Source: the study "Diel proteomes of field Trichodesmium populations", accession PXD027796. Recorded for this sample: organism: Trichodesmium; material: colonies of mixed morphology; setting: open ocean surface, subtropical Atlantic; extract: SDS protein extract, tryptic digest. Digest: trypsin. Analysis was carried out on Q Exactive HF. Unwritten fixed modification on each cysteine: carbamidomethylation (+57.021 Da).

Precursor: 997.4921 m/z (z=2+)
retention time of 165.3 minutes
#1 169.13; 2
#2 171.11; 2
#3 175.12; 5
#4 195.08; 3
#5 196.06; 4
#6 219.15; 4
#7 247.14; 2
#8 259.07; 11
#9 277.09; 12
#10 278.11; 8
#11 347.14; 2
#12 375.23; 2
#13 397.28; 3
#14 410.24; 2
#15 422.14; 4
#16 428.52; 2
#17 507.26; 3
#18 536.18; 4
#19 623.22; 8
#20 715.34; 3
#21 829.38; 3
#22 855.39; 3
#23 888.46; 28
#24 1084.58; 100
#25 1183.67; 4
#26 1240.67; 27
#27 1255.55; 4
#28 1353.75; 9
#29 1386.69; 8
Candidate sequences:
1. EM(+15.99)YNSLGVPVPGMVESIR, probability 90%
Modified residues: oxidation on M2; Formula: C86H140N22O28S2; Theoretical neutral mass: 1992.9649 Da; Share of listed intensity explained: 81%; Backbone bonds with an ion: 7 of 17; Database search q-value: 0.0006; Neutral mass: 1992.970 Da
Identified fragments: y(1) (175.12) | y(3) (375.23) | y(8) (888.46) | y(10) (1084.58) | y(12) (1240.67) | y(13) (1353.75) | b(2) (277.09) | b(2)-H2O (259.07) | b(3)-H2O (422.14) | b(4)-H2O (536.18) | b(5)-H2O (623.22) | internal-LG (171.11) | internal-YN (278.11)